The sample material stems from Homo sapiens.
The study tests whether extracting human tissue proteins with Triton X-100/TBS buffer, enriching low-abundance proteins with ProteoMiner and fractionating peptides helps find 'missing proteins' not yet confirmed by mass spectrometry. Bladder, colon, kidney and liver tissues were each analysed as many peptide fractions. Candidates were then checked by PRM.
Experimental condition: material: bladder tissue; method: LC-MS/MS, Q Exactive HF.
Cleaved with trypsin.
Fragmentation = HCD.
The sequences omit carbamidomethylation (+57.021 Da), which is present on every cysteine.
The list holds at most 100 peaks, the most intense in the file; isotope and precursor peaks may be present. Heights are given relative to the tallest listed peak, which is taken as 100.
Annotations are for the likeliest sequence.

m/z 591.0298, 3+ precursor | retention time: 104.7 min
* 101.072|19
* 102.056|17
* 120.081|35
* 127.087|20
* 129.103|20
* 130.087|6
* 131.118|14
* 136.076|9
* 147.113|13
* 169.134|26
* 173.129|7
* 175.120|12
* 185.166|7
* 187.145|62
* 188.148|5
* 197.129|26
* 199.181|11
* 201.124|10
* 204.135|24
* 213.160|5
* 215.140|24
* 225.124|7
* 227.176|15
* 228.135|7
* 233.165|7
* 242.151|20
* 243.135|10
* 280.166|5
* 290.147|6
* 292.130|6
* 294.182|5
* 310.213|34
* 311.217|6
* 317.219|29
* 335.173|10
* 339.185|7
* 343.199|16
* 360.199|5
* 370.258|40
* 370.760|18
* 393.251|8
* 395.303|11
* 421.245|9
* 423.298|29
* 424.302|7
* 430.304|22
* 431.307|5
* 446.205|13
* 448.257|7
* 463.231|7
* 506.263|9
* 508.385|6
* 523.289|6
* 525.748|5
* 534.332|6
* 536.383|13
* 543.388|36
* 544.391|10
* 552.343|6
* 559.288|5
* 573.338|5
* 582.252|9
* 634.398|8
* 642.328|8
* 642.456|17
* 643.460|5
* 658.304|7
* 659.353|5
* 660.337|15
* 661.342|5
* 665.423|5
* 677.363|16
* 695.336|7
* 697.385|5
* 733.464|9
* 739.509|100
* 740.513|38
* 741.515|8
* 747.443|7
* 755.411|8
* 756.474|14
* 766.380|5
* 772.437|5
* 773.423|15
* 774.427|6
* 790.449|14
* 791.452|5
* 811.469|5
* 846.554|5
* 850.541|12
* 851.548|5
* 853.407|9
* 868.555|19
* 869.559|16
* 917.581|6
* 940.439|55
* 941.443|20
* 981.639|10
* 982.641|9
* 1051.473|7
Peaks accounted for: {"147.113": "y1 +K", "204.135": "y2 +G", "317.219": "y3 +L", "430.304": "y4 +L", "543.388": "y5 +L", "642.456": "y6 +V", "739.509": "y7 +P", "370.258": "y7(2+)", "868.555": "y8 +E", "981.639": "y9 +L", "215.140": "b2 +TL", "343.199": "b3 +Q", "506.263": "b4 +Y", "677.363": "b5 +K(carb)", "339.185": "b5(2+)", "790.449": "b6 +L", "129.103": "y1-H2O", "130.087": "y1-NH3", "850.541": "y8-H2O", "197.129": "b2-H2O", "659.353": "b5-H2O", "660.337": "b5-NH3", "772.437": "b6-H2O", "773.423": "b6-NH3", "187.145": "a2", "185.166": "int(VL-CO)", "199.181": "int(LL-CO)", "213.160": "int(VL)", "225.124": "int(LE-H2O)", "227.176": "int(LL)", "242.151": "int(LQ)", "243.135": "int(LE)", "292.130": "int(QY)", "310.213": "int(PVL)", "335.173": "int(YK(carb))", "423.298": "int(PVLL)", "448.257": "int(YK(carb)L)", "463.231": "int(QYK(carb))", "536.383": "int(PVLLL)", "101.072": "imm(Q)", "102.056": "imm(E)", "136.076": "imm(Y)", "188.148": "a2 iso1", "311.217": "int(PVL) iso1", "370.760": "y7(2+) iso1", "424.302": "int(PVLL) iso1", "431.307": "y4 iso1", "544.391": "y5 iso1", "643.460": "y6 iso1", "661.342": "b5-NH3 iso1", "740.513": "y7 iso1", "741.515": "y7 iso2", "774.427": "b6-NH3 iso1", "791.452": "b6 iso1", "851.548": "y8-H2O iso1", "869.559": "y8 iso1", "982.641": "y9 iso1"}
Assignment: TLQYK(carb)LLEPVLLLGK
Match probability: 0.99
Lower-ranked matches: -
Molecular formula: C84H143N19O22
Calculated monoisotopic mass: 1770.0655 Da
Precursor mass error: +1.2 ppm
Matched intensity: 68%
Bonds covered: 13 of 14
Protein: Small ribosomal subunit protein uS9 (RPS16, P62249)
Location: 46-60
Neutral mass: 1770.068 Da